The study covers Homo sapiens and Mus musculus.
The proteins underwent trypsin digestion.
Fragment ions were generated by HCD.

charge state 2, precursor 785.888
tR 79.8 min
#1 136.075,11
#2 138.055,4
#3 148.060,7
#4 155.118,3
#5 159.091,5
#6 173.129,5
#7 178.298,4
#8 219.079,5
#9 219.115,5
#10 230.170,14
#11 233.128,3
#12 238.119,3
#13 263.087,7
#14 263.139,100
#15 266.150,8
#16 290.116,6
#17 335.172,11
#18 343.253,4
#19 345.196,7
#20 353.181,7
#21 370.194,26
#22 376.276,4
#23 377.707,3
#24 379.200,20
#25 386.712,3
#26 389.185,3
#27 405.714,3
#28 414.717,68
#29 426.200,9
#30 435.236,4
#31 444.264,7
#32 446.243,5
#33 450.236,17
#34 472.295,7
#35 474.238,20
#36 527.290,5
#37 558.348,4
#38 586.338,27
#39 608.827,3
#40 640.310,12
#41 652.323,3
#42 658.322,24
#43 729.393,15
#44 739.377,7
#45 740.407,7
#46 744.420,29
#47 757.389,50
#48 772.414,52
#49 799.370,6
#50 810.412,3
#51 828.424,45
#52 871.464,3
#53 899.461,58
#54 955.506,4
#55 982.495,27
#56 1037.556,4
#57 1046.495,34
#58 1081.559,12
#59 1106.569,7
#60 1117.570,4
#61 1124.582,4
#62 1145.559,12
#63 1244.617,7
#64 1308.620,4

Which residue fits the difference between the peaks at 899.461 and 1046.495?
The spacing comes out at 147.034. That corresponds to methionine (M) with oxidation, residue mass 147.035.

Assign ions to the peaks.
263.139 is y2, 899.461 is b7, 757.389 is b5, 828.424 is b6, 1046.495 is b8, 982.495 is b8-64, 658.322 is b4, 474.238 is b2, 729.393 is a5, 230.170 is cleaved tag, 1081.559 is b9-64, 640.310 is b4-18, 1145.559 is b9, 136.075 is Y immonium, 426.200 is y3, 345.196 is b1, 739.377 is b5-18, 290.116 is int(AAM[+15.9949]), 219.079 is int(AM[+15.9949]), 446.243 is a2, 1308.620 is b10, 1117.570 is a9, 871.464 is a7, 389.185 is int(VAAM[+15.9949]), 810.412 is b6-18

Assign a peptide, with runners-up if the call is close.
[+229.1629]-DEPSVAAM[+15.9949]VYPF 0.99

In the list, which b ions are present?
b1, b2, b4, b5, b6, b7, b8, b9 and b10.

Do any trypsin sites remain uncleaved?
None present.

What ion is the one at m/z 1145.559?
Identity of m/z 1145.559: b9 - the first 9 residues (DEPSVAAMV), charge 1+.